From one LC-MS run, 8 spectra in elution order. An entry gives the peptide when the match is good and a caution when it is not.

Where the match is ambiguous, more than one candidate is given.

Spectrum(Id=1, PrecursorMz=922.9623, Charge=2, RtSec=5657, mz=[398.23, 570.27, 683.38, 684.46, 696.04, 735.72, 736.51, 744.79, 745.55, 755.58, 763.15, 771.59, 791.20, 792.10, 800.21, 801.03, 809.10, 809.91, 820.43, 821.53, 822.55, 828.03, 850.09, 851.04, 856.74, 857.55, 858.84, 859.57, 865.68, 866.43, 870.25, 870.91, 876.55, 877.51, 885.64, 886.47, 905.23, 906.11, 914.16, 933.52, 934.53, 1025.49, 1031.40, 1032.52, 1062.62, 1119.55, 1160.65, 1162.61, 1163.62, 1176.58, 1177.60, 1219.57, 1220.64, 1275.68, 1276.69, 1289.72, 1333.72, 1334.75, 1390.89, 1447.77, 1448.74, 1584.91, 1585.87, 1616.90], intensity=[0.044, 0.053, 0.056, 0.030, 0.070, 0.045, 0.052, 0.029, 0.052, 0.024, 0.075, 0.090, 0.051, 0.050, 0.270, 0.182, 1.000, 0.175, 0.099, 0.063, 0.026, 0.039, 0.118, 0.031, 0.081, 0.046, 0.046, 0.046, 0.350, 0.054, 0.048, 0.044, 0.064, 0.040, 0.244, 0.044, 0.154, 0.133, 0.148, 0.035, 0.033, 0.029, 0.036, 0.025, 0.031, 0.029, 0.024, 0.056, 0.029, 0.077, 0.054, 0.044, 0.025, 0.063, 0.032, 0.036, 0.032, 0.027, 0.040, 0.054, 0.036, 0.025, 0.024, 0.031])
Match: DLPETLNELHLD(+57.02)HNK (75%)
What each peak is: 398.23 = y3 | 570.27 = y4 | 683.38 = y5 | 820.43 = y6 | 933.52 = y7 | 1062.62 = y8 | 1176.58 = y9 | 1289.72 = y10 | 696.04 = y11++ | 1616.90 = y13 | 809.10 = y13++ | 865.68 = y14++ | 1025.49 = b9 | 1162.61 = b10 | 1275.68 = b11 | 1447.77 = b12 | 1584.91 = b13 | 850.09 = b14++ | 800.21 = y13-H2O++ | 856.74 = y14-H2O++ | 914.16 = prec-H2O++ | 684.46 = y5 isotope | 821.53 = y6 isotope | 1163.62 = b10 isotope | 1177.60 = y9 isotope | 1276.69 = b11 isotope | 1448.74 = b12 isotope | 1585.87 = b13 isotope

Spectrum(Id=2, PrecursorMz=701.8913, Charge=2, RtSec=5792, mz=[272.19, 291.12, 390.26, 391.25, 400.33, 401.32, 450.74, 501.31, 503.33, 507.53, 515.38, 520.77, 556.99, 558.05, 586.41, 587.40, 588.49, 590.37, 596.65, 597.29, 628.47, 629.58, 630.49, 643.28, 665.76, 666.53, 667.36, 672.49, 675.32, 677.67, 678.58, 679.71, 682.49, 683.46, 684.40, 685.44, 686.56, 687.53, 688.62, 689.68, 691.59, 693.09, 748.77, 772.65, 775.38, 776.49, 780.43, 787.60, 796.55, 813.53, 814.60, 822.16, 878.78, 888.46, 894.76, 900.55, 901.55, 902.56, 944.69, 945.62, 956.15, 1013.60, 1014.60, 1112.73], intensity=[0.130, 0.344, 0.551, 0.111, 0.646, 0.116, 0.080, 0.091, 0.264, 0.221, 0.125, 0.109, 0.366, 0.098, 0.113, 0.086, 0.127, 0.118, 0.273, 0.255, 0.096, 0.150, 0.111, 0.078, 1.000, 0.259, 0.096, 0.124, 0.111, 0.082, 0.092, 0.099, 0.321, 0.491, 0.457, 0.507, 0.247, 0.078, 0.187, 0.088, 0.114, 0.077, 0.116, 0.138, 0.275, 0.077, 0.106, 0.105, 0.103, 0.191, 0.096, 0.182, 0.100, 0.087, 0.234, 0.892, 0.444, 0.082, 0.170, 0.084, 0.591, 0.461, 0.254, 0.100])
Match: (+27.99)-YVVISQGLDKPR (85%)
Error: +4.6 ppm
Taxon: Homo sapiens
What each peak is: 272.19 = y2 | 400.33 = y3 | 515.38 = y4 | 628.47 = y5 | 685.44 = y6 | 813.53 = y7 | 900.55 = y8 | 450.74 = y8++ | 1013.60 = y9 | 507.53 = y9++ | 1112.73 = y10 | 556.99 = y10++ | 291.12 = b2 | 390.26 = b3 | 503.33 = b4 | 590.37 = b5 | 775.38 = b7 | 888.46 = b8 | 693.09 = prec-H2O++ | 391.25 = b3 isotope | 401.32 = y3 isotope | 686.56 = y6 isotope | 776.49 = b7 isotope | 814.60 = y7 isotope | 901.55 = y8 isotope | 1014.60 = y9 isotope

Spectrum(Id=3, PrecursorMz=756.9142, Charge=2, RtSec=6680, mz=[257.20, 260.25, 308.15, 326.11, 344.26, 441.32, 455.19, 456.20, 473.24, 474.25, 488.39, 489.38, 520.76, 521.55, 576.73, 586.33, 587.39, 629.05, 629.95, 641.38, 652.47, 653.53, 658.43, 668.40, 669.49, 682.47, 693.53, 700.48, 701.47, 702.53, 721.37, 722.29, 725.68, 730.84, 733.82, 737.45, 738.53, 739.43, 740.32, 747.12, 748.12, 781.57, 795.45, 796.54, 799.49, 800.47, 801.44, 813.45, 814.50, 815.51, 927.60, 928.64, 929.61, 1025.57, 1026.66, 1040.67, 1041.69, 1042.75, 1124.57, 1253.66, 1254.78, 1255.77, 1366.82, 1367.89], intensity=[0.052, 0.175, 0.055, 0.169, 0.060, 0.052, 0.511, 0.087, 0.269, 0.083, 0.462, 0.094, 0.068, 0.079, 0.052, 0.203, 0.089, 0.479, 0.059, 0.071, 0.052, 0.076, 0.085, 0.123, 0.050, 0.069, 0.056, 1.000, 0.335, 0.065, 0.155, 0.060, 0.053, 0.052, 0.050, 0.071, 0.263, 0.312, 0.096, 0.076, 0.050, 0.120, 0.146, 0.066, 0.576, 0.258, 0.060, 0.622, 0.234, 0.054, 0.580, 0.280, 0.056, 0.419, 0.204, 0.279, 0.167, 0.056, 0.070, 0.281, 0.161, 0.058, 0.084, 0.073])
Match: (+27.99)-VESEIKVPDVELK (90%)
Error: +3.7 ppm
Taxon: Homo sapiens
What each peak is: 260.25 = y2 | 488.39 = y4 | 700.48 = y6 | 799.49 = y7 | 927.60 = y8 | 1040.67 = y9 | 629.05 = y11++ | 693.53 = y12++ | 257.20 = b2 | 344.26 = b3 | 473.24 = b4 | 586.33 = b5 | 813.45 = b7 | 1025.57 = b9 | 1124.57 = b10 | 1253.66 = b11 | 1366.82 = b12 | 682.47 = y6-H2O | 781.57 = y7-H2O | 326.11 = b3-H2O | 455.19 = b4-H2O | 795.45 = b7-H2O | 456.20 = b4-H2O isotope | 474.25 = b4 isotope | 489.38 = y4 isotope | 587.39 = b5 isotope | 701.47 = y6 isotope | 800.47 = y7 isotope | 814.50 = b7 isotope | 928.64 = y8 isotope | 1026.66 = b9 isotope | 1041.69 = y9 isotope | 1254.78 = b11 isotope

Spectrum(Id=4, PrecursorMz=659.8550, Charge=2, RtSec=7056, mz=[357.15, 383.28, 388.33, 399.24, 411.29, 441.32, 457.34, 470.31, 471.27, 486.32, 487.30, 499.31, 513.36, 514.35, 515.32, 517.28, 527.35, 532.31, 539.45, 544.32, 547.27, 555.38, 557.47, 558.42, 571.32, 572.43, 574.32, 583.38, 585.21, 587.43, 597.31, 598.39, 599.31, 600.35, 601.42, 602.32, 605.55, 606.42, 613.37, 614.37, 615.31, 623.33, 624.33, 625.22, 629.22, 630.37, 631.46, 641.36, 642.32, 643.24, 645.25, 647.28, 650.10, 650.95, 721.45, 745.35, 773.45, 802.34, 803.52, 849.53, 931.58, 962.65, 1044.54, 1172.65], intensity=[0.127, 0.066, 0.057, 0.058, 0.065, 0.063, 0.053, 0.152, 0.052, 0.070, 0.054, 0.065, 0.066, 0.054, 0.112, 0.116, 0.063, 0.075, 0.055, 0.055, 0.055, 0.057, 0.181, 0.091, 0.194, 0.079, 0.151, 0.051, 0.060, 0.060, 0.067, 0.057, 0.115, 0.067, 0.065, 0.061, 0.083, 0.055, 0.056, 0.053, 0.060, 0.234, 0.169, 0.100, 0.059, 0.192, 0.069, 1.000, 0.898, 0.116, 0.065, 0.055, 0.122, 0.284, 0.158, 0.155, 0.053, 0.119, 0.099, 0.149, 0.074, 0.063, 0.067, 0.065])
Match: (+27.99)-VTGALQFGELQK (90%)
Error: +2.0 ppm
Taxon: Homo sapiens
What each peak is: 388.33 = y3 | 517.28 = y4 | 574.32 = y5 | 721.45 = y6 | 849.53 = y7 | 962.65 = y8 | 357.15 = b4 | 470.31 = b5 | 745.35 = b7 | 802.34 = b8 | 931.58 = b9 | 1044.54 = b10 | 1172.65 = b11 | 499.31 = y4-H2O | 650.95 = prec-H2O++ | 471.27 = b5 isotope

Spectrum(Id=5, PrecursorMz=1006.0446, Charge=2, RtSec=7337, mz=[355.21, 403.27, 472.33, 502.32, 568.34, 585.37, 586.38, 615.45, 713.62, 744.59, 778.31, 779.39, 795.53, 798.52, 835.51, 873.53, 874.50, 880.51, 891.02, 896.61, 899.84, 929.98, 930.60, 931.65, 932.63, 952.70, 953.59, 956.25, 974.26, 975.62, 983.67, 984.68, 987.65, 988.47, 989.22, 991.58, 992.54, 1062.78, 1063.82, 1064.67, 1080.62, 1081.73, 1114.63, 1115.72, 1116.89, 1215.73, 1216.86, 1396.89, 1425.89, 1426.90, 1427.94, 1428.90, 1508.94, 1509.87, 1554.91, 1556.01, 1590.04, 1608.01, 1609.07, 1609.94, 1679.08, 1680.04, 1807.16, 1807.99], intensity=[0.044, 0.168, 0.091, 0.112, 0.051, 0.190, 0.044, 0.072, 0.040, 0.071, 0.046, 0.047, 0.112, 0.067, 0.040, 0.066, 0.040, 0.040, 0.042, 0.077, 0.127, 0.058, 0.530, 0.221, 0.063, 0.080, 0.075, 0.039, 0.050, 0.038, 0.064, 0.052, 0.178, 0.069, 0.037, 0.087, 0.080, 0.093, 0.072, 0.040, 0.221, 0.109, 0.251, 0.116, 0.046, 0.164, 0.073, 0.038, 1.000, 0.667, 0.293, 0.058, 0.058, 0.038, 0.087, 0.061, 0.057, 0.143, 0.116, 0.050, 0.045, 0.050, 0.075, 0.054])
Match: VLNEEPLTLAGEEIVAQGK with an M+1 precursor (99%)
Taxon: Homo sapiens
What each peak is: 403.27 = y4 | 502.32 = y5 | 615.45 = y6 | 744.59 = y7 | 873.53 = y8 | 930.60 = y9 | 1114.63 = y11 | 1215.73 = y12 | 1425.89 = y14 | 713.62 = y14++ | 1554.91 = y15 | 899.84 = y17++ | 956.25 = y18++ | 585.37 = b5 | 795.53 = b7 | 896.61 = b8 | 1080.62 = b10 | 1508.94 = b14 | 1608.01 = b15 | 1679.08 = b16 | 1807.16 = b17 | 983.67 = y10-H2O | 568.34 = b5-NH3 | 991.58 = b9-H2O | 1062.78 = b10-H2O | 1590.04 = b15-H2O | 586.38 = b5 isotope | 874.50 = y8 isotope | 931.65 = y9 isotope | 1063.82 = b10-H2O isotope | 1081.73 = b10 isotope | 1115.72 = y11 isotope | 1216.86 = y12 isotope | 1426.90 = y14 isotope | 1509.87 = b14 isotope | 1556.01 = y15 isotope | 1609.07 = b15 isotope | 1680.04 = b16 isotope | 1807.99 = b17 isotope

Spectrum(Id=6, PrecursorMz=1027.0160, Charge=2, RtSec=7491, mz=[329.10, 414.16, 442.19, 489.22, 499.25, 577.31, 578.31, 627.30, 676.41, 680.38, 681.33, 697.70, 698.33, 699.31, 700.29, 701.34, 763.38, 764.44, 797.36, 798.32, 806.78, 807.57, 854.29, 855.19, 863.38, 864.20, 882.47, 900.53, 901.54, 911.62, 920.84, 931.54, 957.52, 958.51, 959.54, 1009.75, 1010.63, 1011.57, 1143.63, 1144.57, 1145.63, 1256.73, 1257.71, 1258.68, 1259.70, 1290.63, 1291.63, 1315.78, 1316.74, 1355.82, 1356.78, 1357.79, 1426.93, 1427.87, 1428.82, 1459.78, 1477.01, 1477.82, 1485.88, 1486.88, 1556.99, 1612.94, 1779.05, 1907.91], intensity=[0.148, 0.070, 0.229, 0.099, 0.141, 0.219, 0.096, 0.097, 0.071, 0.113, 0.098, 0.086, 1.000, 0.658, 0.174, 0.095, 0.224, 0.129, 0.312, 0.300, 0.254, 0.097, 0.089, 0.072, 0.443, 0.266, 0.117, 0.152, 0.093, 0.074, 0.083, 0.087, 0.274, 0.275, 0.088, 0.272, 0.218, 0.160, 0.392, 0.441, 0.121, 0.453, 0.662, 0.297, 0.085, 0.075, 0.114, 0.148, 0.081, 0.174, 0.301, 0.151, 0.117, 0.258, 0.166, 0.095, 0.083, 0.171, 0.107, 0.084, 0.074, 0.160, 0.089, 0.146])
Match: (+27.99)-GQDLGQAVLDAGHSVSTLEK (90%)
Error: +2.5 ppm
Taxon: Homo sapiens
What each peak is: 577.31 = y5 | 676.41 = y6 | 763.38 = y7 | 900.53 = y8 | 957.52 = y9 | 1143.63 = y11 | 1256.73 = y12 | 1355.82 = y13 | 806.78 = y16++ | 863.38 = y17++ | 920.84 = y18++ | 329.10 = b3 | 442.19 = b4 | 499.25 = b5 | 627.30 = b6 | 698.33 = b7 | 797.36 = b8 | 1290.63 = b13 | 911.62 = y18-H2O++ | 680.38 = b7-H2O | 1459.78 = b15-NH3 | 414.16 = a4 | 882.47 = a9 or y8-H2O | 578.31 = y5 isotope | 764.44 = y7 isotope | 901.54 = y8 isotope

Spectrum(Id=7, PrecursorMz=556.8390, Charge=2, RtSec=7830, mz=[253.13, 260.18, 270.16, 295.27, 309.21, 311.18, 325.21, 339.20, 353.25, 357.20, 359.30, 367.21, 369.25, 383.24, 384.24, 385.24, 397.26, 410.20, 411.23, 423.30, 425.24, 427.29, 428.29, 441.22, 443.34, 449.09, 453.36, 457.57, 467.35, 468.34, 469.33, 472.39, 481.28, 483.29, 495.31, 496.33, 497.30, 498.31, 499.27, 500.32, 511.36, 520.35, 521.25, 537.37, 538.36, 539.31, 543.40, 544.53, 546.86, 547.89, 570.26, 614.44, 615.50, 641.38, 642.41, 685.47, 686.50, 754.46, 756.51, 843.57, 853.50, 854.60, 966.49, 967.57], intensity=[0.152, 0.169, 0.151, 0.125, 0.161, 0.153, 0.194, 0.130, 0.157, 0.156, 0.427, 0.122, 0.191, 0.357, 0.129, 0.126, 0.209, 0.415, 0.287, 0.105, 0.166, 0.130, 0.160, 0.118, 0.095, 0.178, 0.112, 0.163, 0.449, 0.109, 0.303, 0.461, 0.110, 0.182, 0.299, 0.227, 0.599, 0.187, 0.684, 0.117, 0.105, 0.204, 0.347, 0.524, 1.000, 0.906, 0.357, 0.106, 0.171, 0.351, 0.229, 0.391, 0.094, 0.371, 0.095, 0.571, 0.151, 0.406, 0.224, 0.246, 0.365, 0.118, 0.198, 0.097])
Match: (+27.99)-AVASAAAALVLK (85%)
Error: +3.0 ppm
Taxon: Homo sapiens
What each peak is: 260.18 = y2 | 359.30 = y3 | 472.39 = y4 | 543.40 = y5 | 614.44 = y6 | 685.47 = y7 | 756.51 = y8 | 843.57 = y9 | 270.16 = b3 | 357.20 = b4 | 428.29 = b5 | 499.27 = b6 | 570.26 = b7 | 641.38 = b8 | 754.46 = b9 | 853.50 = b10 | 966.49 = b11 | 339.20 = b4-H2O | 410.20 = b5-H2O | 481.28 = b6-H2O | 547.89 = prec-H2O++ | 500.32 = b6 isotope | 544.53 = y5 isotope | 615.50 = y6 isotope | 642.41 = b8 isotope | 686.50 = y7 isotope | 854.60 = b10 isotope | 967.57 = b11 isotope

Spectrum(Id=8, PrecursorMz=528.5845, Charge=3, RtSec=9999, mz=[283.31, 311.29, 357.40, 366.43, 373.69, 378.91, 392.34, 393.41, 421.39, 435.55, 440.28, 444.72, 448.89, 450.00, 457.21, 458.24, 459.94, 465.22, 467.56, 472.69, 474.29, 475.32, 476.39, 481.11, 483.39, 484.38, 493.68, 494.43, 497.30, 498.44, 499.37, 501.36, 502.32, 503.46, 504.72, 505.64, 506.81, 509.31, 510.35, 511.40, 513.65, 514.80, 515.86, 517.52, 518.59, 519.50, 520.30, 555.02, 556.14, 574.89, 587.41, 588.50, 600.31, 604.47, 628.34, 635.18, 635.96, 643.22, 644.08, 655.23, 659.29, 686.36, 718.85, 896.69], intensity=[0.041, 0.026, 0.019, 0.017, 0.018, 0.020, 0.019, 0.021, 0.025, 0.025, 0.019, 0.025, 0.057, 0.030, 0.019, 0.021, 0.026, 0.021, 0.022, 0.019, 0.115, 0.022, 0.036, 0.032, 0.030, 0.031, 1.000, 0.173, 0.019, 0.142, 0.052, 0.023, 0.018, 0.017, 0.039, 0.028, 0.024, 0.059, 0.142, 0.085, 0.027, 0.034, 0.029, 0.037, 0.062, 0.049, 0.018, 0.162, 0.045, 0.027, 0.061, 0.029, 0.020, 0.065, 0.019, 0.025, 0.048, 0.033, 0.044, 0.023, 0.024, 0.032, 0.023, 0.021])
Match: none found

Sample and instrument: Sample from Homo sapiens. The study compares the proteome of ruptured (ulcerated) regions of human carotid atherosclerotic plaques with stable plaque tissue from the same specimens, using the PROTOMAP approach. The sample: material: carotid atherosclerotic plaque tissue; clinical group: carotid atherosclerosis; method: SDS-PAGE in-gel tryptic digest, label-free LC-MS/MS; fraction: gel band 1. Digested with trypsin. Dissociation method: CID. Fragment masses are of low resolution, good to about 0.5 m/z.